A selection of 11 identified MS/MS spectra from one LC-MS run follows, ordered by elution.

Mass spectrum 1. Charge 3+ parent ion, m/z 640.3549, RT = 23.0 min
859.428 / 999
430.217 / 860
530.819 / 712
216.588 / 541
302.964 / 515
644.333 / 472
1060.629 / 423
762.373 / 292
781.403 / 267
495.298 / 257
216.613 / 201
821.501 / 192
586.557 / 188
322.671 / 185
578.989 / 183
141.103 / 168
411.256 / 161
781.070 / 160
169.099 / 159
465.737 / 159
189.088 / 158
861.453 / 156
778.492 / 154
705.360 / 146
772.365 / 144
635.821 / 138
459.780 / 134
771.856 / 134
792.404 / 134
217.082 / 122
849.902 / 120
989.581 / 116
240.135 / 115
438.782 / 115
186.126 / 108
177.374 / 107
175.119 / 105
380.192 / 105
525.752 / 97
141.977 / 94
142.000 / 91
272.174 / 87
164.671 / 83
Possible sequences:
1. AGGPPKKGKPAAPGGAGNTGTK, probability 90%
Protein's organism: Homo sapiens
Measured neutral mass: 1918.043 Da
Stretches of unproven order: A1-P5, K6-K9, G15-K22
Assigned peaks:
141.103 → int(PA-CO)
169.099 → int(PA)
186.126 → int(KG)
240.135 → int(PAA)
380.192 → b5
411.256 → b9++
430.217 → y10++
459.780 → b10++
465.737 → y11++
495.298 → b11++
530.819 → b12++
705.360 → y8
762.373 → y9
821.501 → b9
859.428 → y10
989.581 → b11
1060.629 → b12

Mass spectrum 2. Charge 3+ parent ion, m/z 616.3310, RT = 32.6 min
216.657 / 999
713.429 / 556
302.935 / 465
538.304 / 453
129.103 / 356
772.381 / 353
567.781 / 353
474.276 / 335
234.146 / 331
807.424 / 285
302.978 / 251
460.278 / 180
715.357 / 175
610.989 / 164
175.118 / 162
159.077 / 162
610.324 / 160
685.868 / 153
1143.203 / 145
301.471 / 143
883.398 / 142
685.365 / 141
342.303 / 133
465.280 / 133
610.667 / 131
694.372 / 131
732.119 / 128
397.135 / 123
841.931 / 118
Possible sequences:
1. KRVSLEPHQGPGTPESK, probability 90%
Protein's organism: Homo sapiens
Measured neutral mass: 1845.971 Da
Stretches of unproven order: K1-E6, P7-H8, P11-T13, P14-E15, S16-K17
Assigned peaks:
129.103 → y1-H2O
159.077 → int(GT)
234.146 → y2
474.276 → b8++
538.304 → b9++
567.781 → y11++
610.324 → prec-H2O+++
610.667 → prec-NH3+++
685.365 → b13-H2O++
685.868 → b13-NH3++
694.372 → b13++
713.429 → b6
715.357 → y7
772.381 → y8
807.424 → b15++
841.931 → b16-H2O++

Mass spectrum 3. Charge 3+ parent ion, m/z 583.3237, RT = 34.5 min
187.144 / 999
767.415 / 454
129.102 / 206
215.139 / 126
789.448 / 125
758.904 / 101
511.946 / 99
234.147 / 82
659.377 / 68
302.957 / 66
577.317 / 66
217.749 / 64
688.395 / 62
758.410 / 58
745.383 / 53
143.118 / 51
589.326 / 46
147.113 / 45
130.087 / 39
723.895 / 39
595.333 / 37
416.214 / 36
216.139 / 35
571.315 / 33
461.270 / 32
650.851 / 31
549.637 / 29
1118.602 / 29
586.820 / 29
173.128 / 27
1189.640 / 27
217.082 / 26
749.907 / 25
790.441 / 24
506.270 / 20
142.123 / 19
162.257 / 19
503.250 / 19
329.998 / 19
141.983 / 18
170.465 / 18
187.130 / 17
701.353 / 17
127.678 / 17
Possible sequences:
1. TISEKASNKTVQNLSK, probability 99%
Protein's organism: Homo sapiens
Measured neutral mass: 1746.949 Da
Stretches of unproven order: S7-N8, N13-L14
Assigned peaks:
129.102 → y1-H2O
130.087 → y1-NH3
147.113 → y1
187.144 → a2
215.139 → b2
217.082 → int(SE)
234.147 → y2
416.214 → b8++
461.270 → y4
511.946 → y14+++
549.637 → y15+++
571.315 → y5-H2O
577.317 → prec-H2O+++
586.820 → y11-NH3++
589.326 → y5
595.333 → y11++
659.377 → y12++
688.395 → y6
723.895 → y13++
758.410 → y14-H2O++
758.904 → y14-NH3++
767.415 → y14++
789.448 → y7
1118.602 → y10
1189.640 → y11

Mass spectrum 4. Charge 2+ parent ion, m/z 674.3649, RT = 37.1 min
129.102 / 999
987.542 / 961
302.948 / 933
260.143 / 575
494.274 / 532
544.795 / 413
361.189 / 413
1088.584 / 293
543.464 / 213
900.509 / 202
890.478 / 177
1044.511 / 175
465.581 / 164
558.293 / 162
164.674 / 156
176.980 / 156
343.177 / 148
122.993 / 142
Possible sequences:
1. MKTPFGKTPGQR, probability 90%
Protein's organism: Homo sapiens
Measured neutral mass: 1346.715 Da
Stretches of unproven order: M1-K2, F5-K7, T8-R12
Assigned peaks:
260.143 → b2
343.177 → b3-H2O
361.189 → b3
494.274 → y9++
544.795 → y10++
558.293 → y5
890.478 → y8
987.542 → y9
1088.584 → y10

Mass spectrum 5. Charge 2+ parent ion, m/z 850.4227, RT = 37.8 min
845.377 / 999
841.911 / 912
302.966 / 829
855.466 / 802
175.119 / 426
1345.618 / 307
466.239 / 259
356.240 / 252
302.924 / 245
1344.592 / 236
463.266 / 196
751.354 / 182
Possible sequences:
1. KARGEVVDYSEQYR, probability 90%
Protein's organism: Homo sapiens
Measured neutral mass: 1698.831 Da
Stretches of unproven order: K1-R3, G4-D8, Y9-E11, Q12-Y13
Assigned peaks:
175.119 → y1
356.240 → b3
466.239 → y3
841.911 → prec-NH3++
845.377 → y6
855.466 → b8
1344.592 → y11

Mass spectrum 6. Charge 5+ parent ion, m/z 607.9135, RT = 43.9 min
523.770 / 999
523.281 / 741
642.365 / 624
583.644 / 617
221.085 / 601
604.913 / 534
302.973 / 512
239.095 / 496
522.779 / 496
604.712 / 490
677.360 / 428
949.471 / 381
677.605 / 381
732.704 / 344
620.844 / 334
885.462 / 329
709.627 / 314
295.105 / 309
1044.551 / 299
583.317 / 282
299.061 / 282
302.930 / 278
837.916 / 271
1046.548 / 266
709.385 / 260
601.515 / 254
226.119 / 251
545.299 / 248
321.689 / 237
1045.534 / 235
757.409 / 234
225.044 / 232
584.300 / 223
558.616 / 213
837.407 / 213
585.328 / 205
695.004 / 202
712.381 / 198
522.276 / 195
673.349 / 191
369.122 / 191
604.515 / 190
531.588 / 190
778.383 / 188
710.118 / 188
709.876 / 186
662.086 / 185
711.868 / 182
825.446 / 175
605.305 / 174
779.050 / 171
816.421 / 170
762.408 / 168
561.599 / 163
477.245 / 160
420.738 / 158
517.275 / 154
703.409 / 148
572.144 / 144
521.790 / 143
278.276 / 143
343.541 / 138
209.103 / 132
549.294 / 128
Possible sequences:
1. SNKFIIHNALSHC(cam)C(cam)LAGKVNEPQKNR, probability 90%
Protein's organism: Homo sapiens
Measured neutral mass: 3034.531 Da
Stretches of unproven order: S1-F4, N8-L10, S11-H12, G17-V19, N20-E21, P22-R26
Assigned peaks:
321.689 → y5++
420.738 → b7++
477.245 → b4
558.616 → y14+++
561.599 → b14+++
585.328 → y10++
604.515 → prec-NH3^5
604.712 → prec-NH3^5 isotope
604.913 → prec-NH3^5 2nd isotope
620.844 → y11++
642.365 → y5
673.349 → b12-NH3++
703.409 → b6
732.704 → y19+++
757.409 → y13++
778.383 → y20+++
837.407 → y14++
837.916 → y14++ isotope
885.462 → y7
949.471 → y16++

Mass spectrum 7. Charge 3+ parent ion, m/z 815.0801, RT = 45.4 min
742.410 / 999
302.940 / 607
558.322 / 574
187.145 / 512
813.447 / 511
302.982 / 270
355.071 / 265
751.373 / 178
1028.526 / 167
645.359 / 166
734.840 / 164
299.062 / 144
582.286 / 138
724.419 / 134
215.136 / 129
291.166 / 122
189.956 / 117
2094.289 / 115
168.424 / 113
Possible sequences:
1. TLTEHLKNSYNNSQAPSPGLGSK, probability 90%
Protein's organism: Homo sapiens
Measured neutral mass: 2442.218 Da
Stretches of unproven order: T1-L2, T3-H5, L6-N12, S13-Q14, P18-L20, G21-K23
Assigned peaks:
187.145 → a2
215.136 → b2
291.166 → y3
558.322 → y6
582.286 → b5
645.359 → y7
742.410 → y8
813.447 → y9
1028.526 → y11

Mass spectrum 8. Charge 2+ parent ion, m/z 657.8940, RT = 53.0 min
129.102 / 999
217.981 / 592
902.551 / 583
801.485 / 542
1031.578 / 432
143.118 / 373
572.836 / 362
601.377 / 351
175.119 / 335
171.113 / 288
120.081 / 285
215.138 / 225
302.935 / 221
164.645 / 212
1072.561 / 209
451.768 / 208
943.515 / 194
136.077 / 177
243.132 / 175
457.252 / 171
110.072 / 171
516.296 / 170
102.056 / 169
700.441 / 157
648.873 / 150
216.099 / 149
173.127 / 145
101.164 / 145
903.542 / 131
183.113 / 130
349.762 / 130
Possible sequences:
1. GLLETTVQKVAR, probability 99%
Protein's organism: Homo sapiens
Measured neutral mass: 1313.773 Da
Stretches of unproven order: G1-L2, Q8-A11
Assigned peaks:
102.056 → imm E
143.118 → a2
171.113 → b2
175.119 → y1
215.138 → int(LE-CO)
243.132 → int(LE)
451.768 → y8++
516.296 → y9++
572.836 → y10++
601.377 → y5
648.873 → prec-H2O++
700.441 → y6
801.485 → y7
902.551 → y8
1031.578 → y9

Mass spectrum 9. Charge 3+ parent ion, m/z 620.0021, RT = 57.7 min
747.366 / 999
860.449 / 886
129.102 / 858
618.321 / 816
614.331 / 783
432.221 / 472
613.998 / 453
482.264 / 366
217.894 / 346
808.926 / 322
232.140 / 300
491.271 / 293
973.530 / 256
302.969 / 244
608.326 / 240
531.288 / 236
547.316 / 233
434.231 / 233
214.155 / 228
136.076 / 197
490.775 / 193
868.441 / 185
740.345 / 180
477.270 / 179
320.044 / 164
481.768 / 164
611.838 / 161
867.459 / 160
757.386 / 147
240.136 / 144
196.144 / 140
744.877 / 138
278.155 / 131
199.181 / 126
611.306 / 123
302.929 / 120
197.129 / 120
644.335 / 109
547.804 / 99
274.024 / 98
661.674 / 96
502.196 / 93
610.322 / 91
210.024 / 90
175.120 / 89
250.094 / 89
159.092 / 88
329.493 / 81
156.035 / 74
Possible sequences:
1. QLKEEEKILESVAEGR, probability 99%
Protein's organism: Homo sapiens
Measured neutral mass: 1856.984 Da
Stretches of unproven order: Q1-L2, E4-K7, A13-E14
Assigned peaks:
175.120 → y1
214.155 → a2
232.140 → y2
432.221 → y4
434.231 → b7-H2O++
482.264 → b4-NH3
490.775 → b8-H2O++
491.271 → b8-NH3++
531.288 → y5
547.316 → b9-H2O++
547.804 → b9-NH3++
610.322 → b5-H2O
611.306 → b5-NH3
611.838 → b10-H2O++
613.998 → prec-H2O+++
614.331 → prec-NH3+++
618.321 → y6
740.345 → b6-NH3
744.877 → y13++
747.366 → y7
808.926 → y14++
860.449 → y8
867.459 → b7-H2O
868.441 → b7-NH3
973.530 → y9

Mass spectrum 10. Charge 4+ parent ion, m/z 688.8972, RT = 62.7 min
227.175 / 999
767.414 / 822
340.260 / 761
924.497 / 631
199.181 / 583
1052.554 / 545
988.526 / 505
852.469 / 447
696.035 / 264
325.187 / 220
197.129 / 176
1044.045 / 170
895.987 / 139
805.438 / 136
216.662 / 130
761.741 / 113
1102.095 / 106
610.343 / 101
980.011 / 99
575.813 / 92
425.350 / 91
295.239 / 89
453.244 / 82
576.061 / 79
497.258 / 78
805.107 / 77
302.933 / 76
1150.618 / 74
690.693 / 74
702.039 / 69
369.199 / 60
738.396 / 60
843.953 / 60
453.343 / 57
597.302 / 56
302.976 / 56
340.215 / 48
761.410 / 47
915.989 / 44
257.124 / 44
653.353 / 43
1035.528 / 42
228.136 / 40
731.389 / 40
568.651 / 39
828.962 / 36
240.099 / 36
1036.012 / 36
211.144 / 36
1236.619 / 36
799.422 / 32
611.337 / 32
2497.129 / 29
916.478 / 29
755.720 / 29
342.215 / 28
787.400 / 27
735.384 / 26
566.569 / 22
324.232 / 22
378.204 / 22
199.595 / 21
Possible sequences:
1. LLLIPVQQGSPTLRPVSNTQLQGHR, probability 99%
Protein's organism: Homo sapiens
Measured neutral mass: 2751.560 Da
Stretches of unproven order: P11-T19, G23-R25
Assigned peaks:
197.129 → int(PV)
199.181 → a2
211.144 → int(IP)
227.175 → b2
228.136 → int(VQ)
257.124 → int(QQ)
325.187 → int(PVQ)
340.260 → b3
369.199 → y3
425.350 → a4
453.244 → int(PVQQ)
453.343 → b4
497.258 → y4
568.651 → y15+++
597.302 → int(PVQQGS)
610.343 → y5
702.039 → y19+++
738.396 → y6
767.414 → y21+++
805.107 → y22+++
805.438 → y22+++ isotope
843.953 → y15-NH3++
852.469 → y15++
895.987 → y16++
915.989 → y17-NH3++
924.497 → y17++
980.011 → y18-NH3++
988.526 → y18++
1044.045 → y19-NH3++
1052.554 → y19++
1102.095 → y20++
1150.618 → y21++

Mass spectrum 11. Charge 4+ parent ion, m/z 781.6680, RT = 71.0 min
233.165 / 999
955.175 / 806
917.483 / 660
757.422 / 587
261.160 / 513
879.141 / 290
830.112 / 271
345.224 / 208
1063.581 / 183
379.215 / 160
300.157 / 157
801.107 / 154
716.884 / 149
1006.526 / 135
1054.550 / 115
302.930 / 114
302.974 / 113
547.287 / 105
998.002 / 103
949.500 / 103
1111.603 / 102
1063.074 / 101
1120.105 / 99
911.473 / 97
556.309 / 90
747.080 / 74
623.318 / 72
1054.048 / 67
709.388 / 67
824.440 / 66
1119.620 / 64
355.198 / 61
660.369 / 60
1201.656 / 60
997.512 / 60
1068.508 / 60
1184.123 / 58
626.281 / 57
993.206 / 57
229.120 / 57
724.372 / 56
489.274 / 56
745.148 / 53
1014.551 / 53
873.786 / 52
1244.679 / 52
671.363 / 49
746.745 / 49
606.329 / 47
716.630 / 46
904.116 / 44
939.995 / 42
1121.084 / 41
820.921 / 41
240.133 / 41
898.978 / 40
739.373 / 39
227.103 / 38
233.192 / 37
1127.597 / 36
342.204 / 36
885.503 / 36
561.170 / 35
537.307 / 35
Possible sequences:
1. FLIDFSYLLSKREGQAGSPEKPLSDLGR, probability 99%
Protein's organism: Homo sapiens
Measured neutral mass: 3122.643 Da
Stretches of unproven order: F1-L2, S10-K11, E13-S18, S24-D25, L26-R28
Assigned peaks:
227.103 → int(PE)
229.120 → int(ID)
233.165 → a2
261.160 → b2
342.204 → int(LID)
345.224 → y3
355.198 → int(PEK)
379.215 → y7++
489.274 → b4
547.287 → y5
556.309 → y10++
660.369 → y6
671.363 → y19+++
716.630 → y26++++
716.884 → y26++++ isotope
746.745 → y21+++
747.080 → y21+++ isotope
757.422 → y7
801.107 → y22+++
820.921 → y16++
830.112 → y23+++
879.141 → y24+++
885.503 → y8
898.978 → y17++
917.483 → y25+++
955.175 → y26+++
997.512 → y9-NH3
998.002 → b18-H2O++
1006.526 → y19++
1014.551 → y9
1054.048 → y20-H2O++
1054.550 → y20-NH3++
1063.074 → y20++
1063.581 → y20++ isotope
1111.603 → y10
1119.620 → y21++
1184.123 → b21++
1244.679 → y23++

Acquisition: Taxon: Homo sapiens. Affinity purification–mass spectrometry to identify interaction partners of the histone acetyltransferase KAT6A. FLAG-HA-tagged wild-type KAT6A, a winged helix WH1 KQ-AA DNA-binding mutant and a FLAG-HA-GFP control were stably expressed in HEK293 cells and immunoprecipitated, in biological triplicates. The peptides come from proteins digested with trypsin. The fragmentation method was HCD, and the measurements were made on Q Exactive HF.